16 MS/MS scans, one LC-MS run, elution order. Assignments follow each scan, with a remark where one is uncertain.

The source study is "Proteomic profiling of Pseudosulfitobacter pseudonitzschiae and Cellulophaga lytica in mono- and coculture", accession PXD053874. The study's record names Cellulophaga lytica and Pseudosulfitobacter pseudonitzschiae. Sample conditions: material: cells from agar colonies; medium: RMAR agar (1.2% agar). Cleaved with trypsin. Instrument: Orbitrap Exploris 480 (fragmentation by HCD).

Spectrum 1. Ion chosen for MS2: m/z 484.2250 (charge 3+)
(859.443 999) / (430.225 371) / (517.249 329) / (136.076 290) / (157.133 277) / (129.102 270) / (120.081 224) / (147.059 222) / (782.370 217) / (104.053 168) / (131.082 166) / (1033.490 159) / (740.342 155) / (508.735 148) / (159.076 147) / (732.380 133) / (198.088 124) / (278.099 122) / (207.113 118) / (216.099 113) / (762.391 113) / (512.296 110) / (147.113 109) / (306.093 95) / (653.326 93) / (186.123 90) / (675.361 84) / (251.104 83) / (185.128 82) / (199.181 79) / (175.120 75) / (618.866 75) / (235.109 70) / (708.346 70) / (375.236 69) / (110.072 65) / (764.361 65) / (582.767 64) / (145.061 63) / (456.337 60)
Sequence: ASGAMC[+71.0371]PSYHVTR
How sure: 90%
Neutral mass: 1449.653 Da
Explained peaks: y1 at 175.120 | y3 at 375.236 | y4 at 512.296 | y5 at 675.361 | y6 at 762.391 | y7 at 859.443 | y7++ at 430.225 | y8 at 1033.490 | y8++ at 517.249 | y9++ at 582.767 | b2 at 159.076 | b3 at 216.099 | y8-NH3++ at 508.735 | b3-H2O at 198.088 | a2 at 131.082 | internal-SG at 145.061 | internal-SY at 251.104 | internal-MC[+71.0371]-CO at 278.099 | internal-MC[+71.0371] at 306.093 | imm M at 104.053 | imm H at 110.072 | imm Y at 136.076

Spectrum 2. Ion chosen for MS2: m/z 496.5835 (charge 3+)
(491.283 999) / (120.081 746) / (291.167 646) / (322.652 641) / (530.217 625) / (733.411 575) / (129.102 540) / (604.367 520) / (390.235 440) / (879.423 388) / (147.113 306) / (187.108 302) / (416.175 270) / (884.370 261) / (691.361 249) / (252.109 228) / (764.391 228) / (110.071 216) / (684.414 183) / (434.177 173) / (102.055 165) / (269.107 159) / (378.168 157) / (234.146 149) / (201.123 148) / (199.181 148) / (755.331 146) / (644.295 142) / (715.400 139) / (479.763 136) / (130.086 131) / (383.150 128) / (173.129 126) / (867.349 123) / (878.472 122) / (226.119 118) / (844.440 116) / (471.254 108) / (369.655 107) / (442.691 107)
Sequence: FMHNPQEITVGSK
How sure: 99%
Elemental formula: C65H102N18O20S | Precursor error: +3.2 ppm | Matched intensity: 81% | Neutral mass: 1486.729 Da | Residues whose order the peaks leave open: F1-H3, P5-Q6
Explained peaks: y1 at 147.113 | y2 at 234.146 | y3 at 291.167 | y4 at 390.235 | y5 at 491.283 | y6 at 604.367 | y7 at 733.411 | y9++ at 479.763 | b3 at 416.175 | b4 at 530.217 | b6 at 755.331 | b6++ at 378.168 | b7 at 884.370 | b7++ at 442.691 | y1-H2O at 129.102 | y1-NH3 at 130.086 | y4-NH3++ at 187.108 | y7-H2O at 715.400 | y8-NH3 at 844.440 | y9-NH3++ at 471.254 | b6-NH3++ at 369.655 | b7-NH3 at 867.349 | b7-NH3++ at 434.177 | internal-TV-CO at 173.129 | internal-TV at 201.123 | internal-PQ at 226.119 | internal-HN at 252.109 | internal-MH at 269.107 | internal-MHN at 383.150 | imm E at 102.055 | imm H at 110.071 | imm F at 120.081

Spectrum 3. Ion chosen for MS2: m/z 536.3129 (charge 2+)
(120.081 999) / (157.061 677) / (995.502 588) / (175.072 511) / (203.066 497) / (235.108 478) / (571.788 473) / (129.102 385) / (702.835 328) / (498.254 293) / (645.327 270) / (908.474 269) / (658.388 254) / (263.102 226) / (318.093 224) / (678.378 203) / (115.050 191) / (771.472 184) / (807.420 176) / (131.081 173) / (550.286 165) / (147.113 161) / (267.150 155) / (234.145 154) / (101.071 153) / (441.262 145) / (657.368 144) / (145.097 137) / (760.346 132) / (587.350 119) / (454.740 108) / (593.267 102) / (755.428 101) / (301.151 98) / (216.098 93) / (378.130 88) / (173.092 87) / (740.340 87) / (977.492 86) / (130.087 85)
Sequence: TAQLALNNVK
How sure: 90%
Elemental formula: C46H82N14O15 | Precursor error: +2.6 ppm | Matched intensity: 17% | Neutral mass: 1070.611 Da | Residues whose order the peaks leave open: T1-A2, L6-V9
Explained peaks: y1 at 147.113 | y5 at 587.350 | y6 at 658.388 | y7 at 771.472 | b2 at 173.092 | b3 at 301.151 | y1-H2O at 129.102 | y1-NH3 at 130.087 | a2 at 145.097 | imm Q at 101.071
Another precursor seems to contribute: SDDFFSTEKNTTSK (3+, m/z 536.25): b2 at 203.066 | y2 at 234.145 | b3 at 318.093 | y5 at 550.286 | y6 at 678.378 | y7 at 807.420 | y8 at 908.474 | y9 at 995.502

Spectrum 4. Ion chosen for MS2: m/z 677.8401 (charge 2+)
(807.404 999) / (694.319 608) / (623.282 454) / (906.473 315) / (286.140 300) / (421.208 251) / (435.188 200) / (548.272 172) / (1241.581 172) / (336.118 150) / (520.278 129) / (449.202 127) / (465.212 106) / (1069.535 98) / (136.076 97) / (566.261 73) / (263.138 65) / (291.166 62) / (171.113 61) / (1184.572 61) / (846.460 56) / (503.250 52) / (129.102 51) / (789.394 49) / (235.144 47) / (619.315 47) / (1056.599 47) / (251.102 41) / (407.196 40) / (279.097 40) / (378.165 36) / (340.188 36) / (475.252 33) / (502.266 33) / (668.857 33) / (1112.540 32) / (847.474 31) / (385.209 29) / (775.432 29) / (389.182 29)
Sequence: IGDYVLAGTC[+71.0371]SGK
How sure: 90%
Neutral mass: 1353.666 Da
Explained peaks: y3 at 291.166 | y4 at 465.212 | y5 at 566.261 | y6 at 623.282 | y7 at 694.319 | y8 at 807.404 | y9 at 906.473 | y10 at 1069.535 | y11 at 1184.572 | y12 at 1241.581 | b2 at 171.113 | b3 at 286.140 | b4 at 449.202 | b5 at 548.272 | y1-H2O at 129.102 | y8-H2O at 789.394 | a4 at 421.208 | a5 at 520.278 | internal-YV-CO at 235.144 | internal-DY-CO at 251.102 | internal-YV at 263.138 | internal-DY at 279.097 | internal-GDY at 336.118 | internal-DYV at 378.165 | internal-GDYV at 435.188 | imm Y at 136.076

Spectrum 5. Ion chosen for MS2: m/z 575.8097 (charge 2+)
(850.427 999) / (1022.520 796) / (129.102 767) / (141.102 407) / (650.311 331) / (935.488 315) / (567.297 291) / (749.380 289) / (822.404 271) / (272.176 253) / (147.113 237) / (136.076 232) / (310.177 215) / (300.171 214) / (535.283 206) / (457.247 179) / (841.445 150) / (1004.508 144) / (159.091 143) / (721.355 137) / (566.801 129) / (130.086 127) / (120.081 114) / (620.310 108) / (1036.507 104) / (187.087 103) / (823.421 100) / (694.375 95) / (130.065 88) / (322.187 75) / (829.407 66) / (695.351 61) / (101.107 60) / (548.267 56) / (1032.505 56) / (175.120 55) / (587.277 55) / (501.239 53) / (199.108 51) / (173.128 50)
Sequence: KSLTTYFYK
How sure: 99%
Elemental formula: C56H83N11O15 | Precursor error: -1.9 ppm | Matched intensity: 54% | Neutral mass: 1149.605 Da | Residues whose order the peaks leave open: none
Explained peaks: y1 at 147.113 | y2 at 310.177 | y3 at 457.247 | y4 at 620.310 | y5 at 721.355 | y6 at 822.404 | y7 at 935.488 | y8 at 1022.520 | b6 at 694.375 | b7 at 841.445 | b8 at 1004.508 | y1-H2O at 129.102 | y1-NH3 at 130.086 | b2-NH3 at 199.108 | a1 at 101.107 | prec-H2O++ at 566.801 | prec-NH3++ at 567.297 | imm F at 120.081 | imm Y at 136.076

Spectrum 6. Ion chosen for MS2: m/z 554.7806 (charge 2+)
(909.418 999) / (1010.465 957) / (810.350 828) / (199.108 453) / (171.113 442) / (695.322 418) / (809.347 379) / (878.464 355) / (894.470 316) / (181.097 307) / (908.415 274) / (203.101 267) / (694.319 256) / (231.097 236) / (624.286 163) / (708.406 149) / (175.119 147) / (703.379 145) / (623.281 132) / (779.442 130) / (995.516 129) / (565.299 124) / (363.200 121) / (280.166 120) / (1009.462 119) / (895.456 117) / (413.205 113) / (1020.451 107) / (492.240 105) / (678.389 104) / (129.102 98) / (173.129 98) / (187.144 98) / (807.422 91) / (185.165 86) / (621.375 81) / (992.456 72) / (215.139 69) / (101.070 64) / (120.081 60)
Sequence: TEAEIFEAAK
How sure: 90%
Elemental formula: C49H77N11O18 | Precursor error: +1.7 ppm | Matched intensity: 14% | Neutral mass: 1107.547 Da | Residues whose order the peaks leave open: T1-E2, F6-K10
Explained peaks: y5 at 565.299 | y6 at 678.389 | y7 at 807.422 | y8 at 878.464 | b2 at 231.097 | y1-H2O at 129.102 | a2 at 203.101 | imm F at 120.081

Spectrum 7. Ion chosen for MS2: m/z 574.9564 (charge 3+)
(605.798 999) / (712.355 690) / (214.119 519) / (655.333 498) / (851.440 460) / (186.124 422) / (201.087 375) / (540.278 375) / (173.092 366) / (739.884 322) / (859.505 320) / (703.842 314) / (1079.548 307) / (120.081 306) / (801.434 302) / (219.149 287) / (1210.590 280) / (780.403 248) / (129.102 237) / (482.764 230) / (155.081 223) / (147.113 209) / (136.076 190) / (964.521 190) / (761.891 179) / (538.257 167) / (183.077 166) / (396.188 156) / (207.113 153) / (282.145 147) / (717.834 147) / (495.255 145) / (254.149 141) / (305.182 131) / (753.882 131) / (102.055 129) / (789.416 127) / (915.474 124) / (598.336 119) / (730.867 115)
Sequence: EAVNVMDIANKNNYK
How sure: 99%
Elemental formula: C73H119N21O25S | Precursor error: +3.9 ppm | Matched intensity: 73% | Neutral mass: 1721.847 Da | Residues whose order the peaks leave open: E1-A2, N10-K11, N12-Y14
Explained peaks: y1 at 147.113 | y4 at 538.257 | y6 at 780.403 | y7 at 851.440 | y8 at 964.521 | y8++ at 482.764 | y9 at 1079.548 | y9++ at 540.278 | y10 at 1210.590 | y10++ at 605.798 | y11++ at 655.333 | y12++ at 712.355 | y13++ at 761.891 | b2 at 201.087 | y1-H2O at 129.102 | y12-NH3++ at 703.842 | b2-H2O at 183.077 | b3-H2O at 282.145 | b4-H2O at 396.188 | b5-H2O at 495.255 | a1 at 102.055 | a2 at 173.092 | internal-VN-CO at 186.124 | internal-VN at 214.119 | imm Y at 136.076

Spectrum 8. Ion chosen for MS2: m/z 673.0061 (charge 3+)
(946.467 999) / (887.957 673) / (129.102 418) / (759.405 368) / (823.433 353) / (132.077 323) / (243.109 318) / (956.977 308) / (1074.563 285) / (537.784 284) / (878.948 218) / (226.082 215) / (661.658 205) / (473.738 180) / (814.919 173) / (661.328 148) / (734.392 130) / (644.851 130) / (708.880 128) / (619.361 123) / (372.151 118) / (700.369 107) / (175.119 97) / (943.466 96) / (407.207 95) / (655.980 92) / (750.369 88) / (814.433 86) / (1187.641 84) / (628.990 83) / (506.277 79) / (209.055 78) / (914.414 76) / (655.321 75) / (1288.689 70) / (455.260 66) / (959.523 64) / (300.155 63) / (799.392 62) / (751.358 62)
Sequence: NQEQTQTIKPDDLVTMR
How sure: 99%
Elemental formula: C83H141N25O31S | Precursor error: +0.9 ppm | Matched intensity: 70% | Neutral mass: 2015.996 Da | Residues whose order the peaks leave open: N1-Q2, P10-D11, T15-M16
Explained peaks: y1 at 175.119 | y3 at 407.207 | y4 at 506.277 | y5 at 619.361 | y6 at 734.392 | y8 at 946.467 | y8++ at 473.738 | y9 at 1074.563 | y9++ at 537.784 | y10 at 1187.641 | y11 at 1288.689 | y11++ at 644.851 | y12++ at 708.880 | y13++ at 759.405 | y14++ at 823.433 | y15++ at 887.957 | b2 at 243.109 | b3 at 372.151 | y12-NH3++ at 700.369 | y14-H2O++ at 814.433 | y14-NH3++ at 814.919 | y15-H2O++ at 878.948 | b2-NH3 at 226.082

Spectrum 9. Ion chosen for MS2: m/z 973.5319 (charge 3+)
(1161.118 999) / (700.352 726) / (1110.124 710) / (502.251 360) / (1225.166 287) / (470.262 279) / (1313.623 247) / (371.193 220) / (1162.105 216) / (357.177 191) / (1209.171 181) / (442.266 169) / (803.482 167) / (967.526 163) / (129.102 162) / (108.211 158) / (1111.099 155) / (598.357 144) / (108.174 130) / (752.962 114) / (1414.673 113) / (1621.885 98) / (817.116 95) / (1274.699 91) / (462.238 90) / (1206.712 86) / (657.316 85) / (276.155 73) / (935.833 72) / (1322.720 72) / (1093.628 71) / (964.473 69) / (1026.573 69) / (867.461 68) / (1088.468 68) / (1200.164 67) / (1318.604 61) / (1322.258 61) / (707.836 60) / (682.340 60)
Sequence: IGAEVKPGDILIGKITPKGESDPTPEEK
How sure: 90%
Elemental formula: C129H216N32O44 | Precursor error: +3.1 ppm | Matched intensity: 84% | Neutral mass: 2917.574 Da | Residues whose order the peaks leave open: G2-E4, P7-D9, G13-I15, P17-K18, G19-D22, P23-T24, P25-E26, E27-K28
Explained peaks: y2 at 276.155 | y4 at 502.251 | y6 at 700.352 | y10 at 1088.468 | y12 at 1313.623 | y12++ at 657.316 | y13 at 1414.673 | y13++ at 707.836 | y19++ at 1026.573 | y22++ at 1161.118 | y23++ at 1225.166 | y24++ at 1274.699 | y27+++ at 935.833 | b4 at 371.193 | b5 at 470.262 | b6 at 598.357 | b9 at 867.461 | b11 at 1093.628 | b12 at 1206.712 | b15++ at 752.962 | b16++ at 803.482 | b22++ at 1110.124 | b24++ at 1209.171 | y1-H2O at 129.102 | y6-H2O at 682.340 | b24-H2O++ at 1200.164 | a5 at 442.266 | prec-H2O+++ at 967.526 | internal-GAEV at 357.177

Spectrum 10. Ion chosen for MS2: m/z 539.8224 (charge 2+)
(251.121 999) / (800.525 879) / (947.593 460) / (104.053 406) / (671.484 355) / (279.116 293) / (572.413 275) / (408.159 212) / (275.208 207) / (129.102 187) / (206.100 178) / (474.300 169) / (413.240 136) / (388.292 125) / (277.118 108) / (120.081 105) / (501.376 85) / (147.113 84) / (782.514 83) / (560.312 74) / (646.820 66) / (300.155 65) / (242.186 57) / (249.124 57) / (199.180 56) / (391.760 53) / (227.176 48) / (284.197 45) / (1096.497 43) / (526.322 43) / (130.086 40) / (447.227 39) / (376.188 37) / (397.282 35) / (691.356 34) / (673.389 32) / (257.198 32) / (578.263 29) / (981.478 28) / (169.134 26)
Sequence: MFEVALIKK
How sure: 99%
Elemental formula: C51H87N11O12S | Precursor error: +4.3 ppm | Matched intensity: 92% | Neutral mass: 1077.630 Da | Residues whose order the peaks leave open: none
Explained peaks: y1 at 147.113 | y2 at 275.208 | y3 at 388.292 | y4 at 501.376 | y5 at 572.413 | y6 at 671.484 | y7 at 800.525 | y8 at 947.593 | y8++ at 474.300 | b2 at 279.116 | b3 at 408.159 | b5 at 578.263 | b6 at 691.356 | y1-H2O at 129.102 | y1-NH3 at 130.086 | y2-H2O at 257.198 | y7-H2O at 782.514 | y7-H2O++ at 391.760 | a2 at 251.121 | internal-LI-CO at 199.180 | internal-LI at 227.176 | internal-IK at 242.186 | internal-FE-CO at 249.124 | internal-FE at 277.118 | internal-VAL at 284.197 | internal-EVA at 300.155 | internal-FEV at 376.188 | internal-VALI at 397.282 | internal-EVAL at 413.240 | internal-FEVA at 447.227 | imm M at 104.053 | imm F at 120.081

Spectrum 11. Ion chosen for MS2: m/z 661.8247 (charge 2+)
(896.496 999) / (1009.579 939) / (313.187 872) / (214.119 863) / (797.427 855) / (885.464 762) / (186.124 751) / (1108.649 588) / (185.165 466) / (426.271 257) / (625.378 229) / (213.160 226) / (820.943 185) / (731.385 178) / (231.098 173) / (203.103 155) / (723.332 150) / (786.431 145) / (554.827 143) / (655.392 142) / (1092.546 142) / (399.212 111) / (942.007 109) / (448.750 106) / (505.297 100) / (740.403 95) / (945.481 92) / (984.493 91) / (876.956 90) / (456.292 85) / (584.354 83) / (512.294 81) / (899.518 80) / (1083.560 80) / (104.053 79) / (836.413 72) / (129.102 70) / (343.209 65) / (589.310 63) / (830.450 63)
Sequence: TEFDVAAWQQK
How sure: 90%
Elemental formula: C60H87N15O19 | Precursor error: +3.5 ppm | Matched intensity: 9% | Neutral mass: 1321.635 Da | Residues whose order the peaks leave open: T1-E2, W8-K11
Explained peaks: y4 at 589.310 | y6 at 731.385 | y7 at 830.450 | y8 at 945.481 | y9 at 1092.546 | b2 at 231.098 | y1-H2O at 129.102 | a2 at 203.103
Another precursor seems to contribute: NVVIVGDILHSR (2+, m/z 661.39): b2 at 214.119 | b3 at 313.187 | y3 at 399.212 | b4 at 426.271 | y4 at 512.294 | y5 at 625.378 | y6 at 740.403 | y7 at 797.427 | y8 at 896.496 | y9 at 1009.579 | y10 at 1108.649

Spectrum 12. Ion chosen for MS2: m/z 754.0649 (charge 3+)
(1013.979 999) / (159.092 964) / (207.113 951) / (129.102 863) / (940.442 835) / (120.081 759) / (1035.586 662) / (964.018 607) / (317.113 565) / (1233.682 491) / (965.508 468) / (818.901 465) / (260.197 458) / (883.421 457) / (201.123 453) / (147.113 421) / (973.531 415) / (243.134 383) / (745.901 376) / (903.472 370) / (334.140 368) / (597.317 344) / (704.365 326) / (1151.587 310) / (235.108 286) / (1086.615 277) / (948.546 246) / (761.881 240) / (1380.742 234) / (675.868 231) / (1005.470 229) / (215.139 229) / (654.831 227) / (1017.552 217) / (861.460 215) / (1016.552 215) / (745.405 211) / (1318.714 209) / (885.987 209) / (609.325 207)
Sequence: GVNRVVYDISSKPPATIEWE
How sure: 60%
Other possibilities: another sequence or form (confidence 40%)
Neutral mass: 2259.173 Da
Explained peaks: y2 at 334.140 | b8 at 903.472 | b9 at 1016.552 | b12 at 1318.714 | b18++ at 964.018 | a2 at 129.102 | internal-PPATIE at 609.325 | imm W at 159.092 | b9 isotope at 1017.552

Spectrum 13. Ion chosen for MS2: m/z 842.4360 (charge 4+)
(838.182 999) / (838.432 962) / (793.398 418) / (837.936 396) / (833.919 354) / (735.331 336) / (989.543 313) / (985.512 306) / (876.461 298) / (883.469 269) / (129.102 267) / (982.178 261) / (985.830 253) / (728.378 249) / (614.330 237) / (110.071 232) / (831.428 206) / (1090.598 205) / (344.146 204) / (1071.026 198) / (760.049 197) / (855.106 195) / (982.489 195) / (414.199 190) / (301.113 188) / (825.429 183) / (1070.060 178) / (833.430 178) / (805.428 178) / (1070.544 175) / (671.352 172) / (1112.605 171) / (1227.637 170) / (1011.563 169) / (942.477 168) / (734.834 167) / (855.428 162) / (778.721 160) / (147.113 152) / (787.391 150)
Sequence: GGDALKEVAGEDINRIQNASTHTIAANLTMQK
How sure: 90%
Elemental formula: C140H236N44O50S | Precursor error: +4.5 ppm | Matched intensity: 53% | Neutral mass: 3365.715 Da | Residues whose order the peaks leave open: G1-A4, E7-T21, A26-Q31
Explained peaks: y1 at 147.113 | y7 at 805.428 | y8 at 876.461 | y9 at 989.543 | y10 at 1090.598 | y11 at 1227.637 | y11++ at 614.330 | y26+++ at 942.477 | b4 at 301.113 | b5 at 414.199 | b21++ at 1070.544 | b23+++ at 793.398 | y1-H2O at 129.102 | prec-H2O++++ at 837.936 | prec-NH3++++ at 838.182 | imm H at 110.071 | prec-NH3++++ isotope at 838.432

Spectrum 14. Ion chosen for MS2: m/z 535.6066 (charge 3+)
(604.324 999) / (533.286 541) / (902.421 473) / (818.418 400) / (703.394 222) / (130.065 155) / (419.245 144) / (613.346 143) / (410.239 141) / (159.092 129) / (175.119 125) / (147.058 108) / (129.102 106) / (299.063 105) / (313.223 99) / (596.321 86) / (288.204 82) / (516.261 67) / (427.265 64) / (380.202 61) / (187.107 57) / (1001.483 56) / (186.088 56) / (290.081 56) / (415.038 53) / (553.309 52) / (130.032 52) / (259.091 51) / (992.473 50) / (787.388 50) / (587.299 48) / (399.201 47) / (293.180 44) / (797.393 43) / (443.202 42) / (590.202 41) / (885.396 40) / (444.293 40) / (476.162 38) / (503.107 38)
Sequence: KALNWC[+71.0371]DVANMLR
How sure: 90%
Neutral mass: 1603.798 Da
Explained peaks: y1 at 175.119 | y2 at 288.204 | y3 at 419.245 | y4 at 533.286 | y5 at 604.324 | y6 at 703.394 | y7 at 818.418 | y8 at 992.473 | b3 at 313.223 | b4 at 427.265 | b5 at 613.346 | b6 at 787.388 | b7 at 902.421 | b8 at 1001.483 | y4-NH3 at 516.261 | y5-NH3 at 587.299 | b4-NH3 at 410.239 | b5-NH3 at 596.321 | b7-NH3 at 885.396 | b7-NH3++ at 443.202 | internal-AN at 186.088 | internal-C[+71.0371]D at 290.081 | internal-WC[+71.0371]D at 476.162 | internal-NWC[+71.0371]D at 590.202 | imm W at 159.092

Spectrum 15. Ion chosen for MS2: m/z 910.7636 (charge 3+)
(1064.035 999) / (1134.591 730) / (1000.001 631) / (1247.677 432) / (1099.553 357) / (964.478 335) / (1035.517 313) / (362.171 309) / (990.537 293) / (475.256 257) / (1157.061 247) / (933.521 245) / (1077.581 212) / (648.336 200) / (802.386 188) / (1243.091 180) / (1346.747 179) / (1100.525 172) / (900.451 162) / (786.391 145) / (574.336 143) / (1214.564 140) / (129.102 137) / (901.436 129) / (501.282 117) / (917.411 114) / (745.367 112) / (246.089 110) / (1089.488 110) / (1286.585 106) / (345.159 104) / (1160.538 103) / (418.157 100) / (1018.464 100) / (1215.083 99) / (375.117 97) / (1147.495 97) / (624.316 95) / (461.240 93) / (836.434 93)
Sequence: ASSGDDAGAAQELFDLVSTRDNAYTR
How sure: 90%
Elemental formula: C113H176N34O45 | Precursor error: +5.9 ppm | Matched intensity: 48% | Neutral mass: 2729.269 Da | Residues whose order the peaks leave open: A1-S2, E12-D15, L16-D21, N22-R26
Explained peaks: y5 at 624.316 | y11++ at 648.336 | y15++ at 900.451 | y16++ at 964.478 | y17++ at 1000.001 | y18++ at 1035.517 | y19++ at 1064.035 | y20++ at 1099.553 | y21++ at 1157.061 | y22++ at 1214.564 | y23++ at 1243.091 | y24++ at 1286.585 | b5 at 418.157 | internal-SGDD at 375.117 | internal-FDLV at 475.256

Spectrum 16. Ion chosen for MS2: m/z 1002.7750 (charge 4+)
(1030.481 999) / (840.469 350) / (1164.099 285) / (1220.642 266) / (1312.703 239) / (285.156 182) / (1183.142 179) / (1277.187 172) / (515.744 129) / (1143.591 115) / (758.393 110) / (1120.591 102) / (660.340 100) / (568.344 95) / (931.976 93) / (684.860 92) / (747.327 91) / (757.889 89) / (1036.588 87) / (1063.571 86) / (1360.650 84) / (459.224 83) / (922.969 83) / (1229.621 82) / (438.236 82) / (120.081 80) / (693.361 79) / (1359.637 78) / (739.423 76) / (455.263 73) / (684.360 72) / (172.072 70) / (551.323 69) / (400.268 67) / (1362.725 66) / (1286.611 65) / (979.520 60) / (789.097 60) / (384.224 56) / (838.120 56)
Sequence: GLLGSQHYTDVDPIFPLENTVANLNIDMVGRIDPKR
How sure: 60%
Other possibilities: another sequence or form (confidence 40%)
Neutral mass: 4007.071 Da
Explained peaks: y3 at 400.268 | y21++ at 1183.142 | y21+++ at 789.097 | y22+++ at 838.120 | y33++++ at 931.976 | b12 at 1286.611 | imm F at 120.081
Another precursor seems to contribute: GNLVAIISNGTAVLGLGDIGPEASKPVMEGK (3+, m/z 1003.22): b2 at 172.072 | b3 at 285.156 | b4 at 384.224 | b5 at 455.263 | b6 at 568.344 | y6 at 660.340 | y12 at 1229.621